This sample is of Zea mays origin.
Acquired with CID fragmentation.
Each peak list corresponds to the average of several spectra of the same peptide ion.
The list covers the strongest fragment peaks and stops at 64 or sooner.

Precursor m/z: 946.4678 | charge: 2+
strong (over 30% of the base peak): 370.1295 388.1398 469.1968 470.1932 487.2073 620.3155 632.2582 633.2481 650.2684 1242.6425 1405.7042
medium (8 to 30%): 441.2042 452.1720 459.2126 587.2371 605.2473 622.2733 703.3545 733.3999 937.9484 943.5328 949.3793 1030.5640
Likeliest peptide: DGNTVYPDSPLIGSSEIK, probability 90%
Modifications: none
Monoisotopic mass: 1890.9211 Da
Intensity explained: 94%
Cleavages seen: 7 of 17
Stretches of unproven order: D1-T4, P7-D8, P10-L11, G13-K18
Ions assigned: 1242.6425 -> y12; 469.1968 -> b5-H2O; 650.2684 -> b6; 487.2073 -> b5; 632.2582 -> b6-H2O; 633.2481 -> b6-NH3; 388.1398 -> b4; 1405.7042 -> y13; 620.3155 -> y6; 470.1932 -> b5-H2O isotope; 370.1295 -> b4-H2O; 703.3545 -> y13²⁺; 459.2126 -> a5; 943.5328 -> y9; 937.9484 -> p-NH3²⁺; 622.2733 -> a6; 733.3999 -> y7; 1030.5640 -> y10; 949.3793 -> b9